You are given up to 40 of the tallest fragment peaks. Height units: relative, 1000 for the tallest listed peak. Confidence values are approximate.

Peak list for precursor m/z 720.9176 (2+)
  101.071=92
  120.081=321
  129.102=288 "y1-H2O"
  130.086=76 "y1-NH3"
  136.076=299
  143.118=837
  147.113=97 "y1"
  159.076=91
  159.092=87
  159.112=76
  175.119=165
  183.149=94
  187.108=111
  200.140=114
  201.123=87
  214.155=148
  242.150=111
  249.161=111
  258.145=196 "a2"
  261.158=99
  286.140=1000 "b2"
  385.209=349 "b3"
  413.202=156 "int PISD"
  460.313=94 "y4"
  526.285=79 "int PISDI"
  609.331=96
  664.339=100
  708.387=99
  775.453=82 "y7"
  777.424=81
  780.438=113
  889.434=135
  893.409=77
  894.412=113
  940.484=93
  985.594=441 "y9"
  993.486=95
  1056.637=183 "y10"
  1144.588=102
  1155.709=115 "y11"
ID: LD[+57.0215]VAPISDITVIK (0.35); else [+57.0215]-LDVAPISDITVIK (0.35); else none of these (0.30)
Precursor neutral mass: 1439.821 Da

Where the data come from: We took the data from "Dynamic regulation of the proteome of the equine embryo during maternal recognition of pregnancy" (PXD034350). The sample is from Equus caballus. Conditions of this sample: material: embryo (conceptus). The protease here was trypsin. Fragmentation was carried out by HCD, with Q Exactive HF as the instrument.